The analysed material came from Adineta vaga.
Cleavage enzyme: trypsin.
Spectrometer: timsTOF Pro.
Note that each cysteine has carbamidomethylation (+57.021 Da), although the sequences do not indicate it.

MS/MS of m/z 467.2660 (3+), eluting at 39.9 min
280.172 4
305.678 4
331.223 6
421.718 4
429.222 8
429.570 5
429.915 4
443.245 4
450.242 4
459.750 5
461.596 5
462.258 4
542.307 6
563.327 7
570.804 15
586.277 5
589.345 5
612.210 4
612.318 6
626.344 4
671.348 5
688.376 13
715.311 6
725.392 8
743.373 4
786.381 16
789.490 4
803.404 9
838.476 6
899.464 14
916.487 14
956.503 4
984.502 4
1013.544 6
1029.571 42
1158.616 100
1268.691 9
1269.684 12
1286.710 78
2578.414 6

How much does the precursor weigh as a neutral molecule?
1398.776 Da, where the mass equals 3 times (m/z − 1.00728).

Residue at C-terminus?
Arginine, R.

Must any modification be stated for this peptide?
No modification to report.

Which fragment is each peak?
280.172: y4++
331.223: y2
429.222: y3-NH3
461.596: parent-NH3+++
542.307: y4-NH3
570.804: y9-H2O++
671.348: y5-NH3
688.376: y5
786.381: y6-NH3
803.404: y6
899.464: y7-NH3
916.487: y7
1029.571: y8
1158.616: y9
1268.691: y10-H2O
1269.684: y10-NH3
1286.710: y10

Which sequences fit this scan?
IKEILDELDRR (confidence 0.99)

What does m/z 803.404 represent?
The annotation at m/z 803.404 is y6, which stands for the last 6 residues (DELDRR), charge 1+.

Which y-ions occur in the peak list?
y2, y4, y5, y6, y7, y8, y9 and y10.

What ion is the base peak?
m/z 1158.616 is identified as y9, representing the last 9 residues (EILDELDRR), charge 1+.